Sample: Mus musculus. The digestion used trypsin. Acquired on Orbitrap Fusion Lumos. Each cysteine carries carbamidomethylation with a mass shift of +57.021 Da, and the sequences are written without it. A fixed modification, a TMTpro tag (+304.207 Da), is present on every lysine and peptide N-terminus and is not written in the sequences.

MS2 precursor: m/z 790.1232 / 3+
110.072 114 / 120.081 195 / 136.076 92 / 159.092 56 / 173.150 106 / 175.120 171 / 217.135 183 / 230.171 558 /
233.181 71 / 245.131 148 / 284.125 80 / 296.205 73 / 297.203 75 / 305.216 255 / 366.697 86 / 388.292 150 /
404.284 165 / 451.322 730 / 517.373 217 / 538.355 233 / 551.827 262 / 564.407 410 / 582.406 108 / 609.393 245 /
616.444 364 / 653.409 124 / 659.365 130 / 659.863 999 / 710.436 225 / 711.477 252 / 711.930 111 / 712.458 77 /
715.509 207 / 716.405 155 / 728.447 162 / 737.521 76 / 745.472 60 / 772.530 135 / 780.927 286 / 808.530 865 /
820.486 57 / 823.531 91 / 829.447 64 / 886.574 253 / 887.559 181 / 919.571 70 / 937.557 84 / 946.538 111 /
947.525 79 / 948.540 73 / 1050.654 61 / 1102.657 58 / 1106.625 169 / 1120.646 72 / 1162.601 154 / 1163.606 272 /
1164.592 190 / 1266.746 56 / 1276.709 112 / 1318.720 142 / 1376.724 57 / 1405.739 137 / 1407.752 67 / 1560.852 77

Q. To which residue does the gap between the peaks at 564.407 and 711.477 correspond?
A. The residue mass of phenylalanine (F) is 147.068, which matches the gap of 147.070.

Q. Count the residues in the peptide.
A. A total of 12 residues.

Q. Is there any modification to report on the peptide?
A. No.

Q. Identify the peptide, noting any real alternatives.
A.
  KYSDTDIEPFLK: 0.90

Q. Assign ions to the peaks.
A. 120.081 = F immonium, 136.076 = Y immonium, 217.135 = PF-CO internal, 245.131 = PF internal, 305.216 = intact tag, 451.322 = y1, 551.827 = b4++, 564.407 = y2, 659.863 = b6++, 711.477 = y3, 716.405 = b7++, 737.521 = b1, 780.927 = b8++, 808.530 = y4, 829.447 = b9++, 1050.654 = y6, 1318.720 = b6, 1560.852 = b8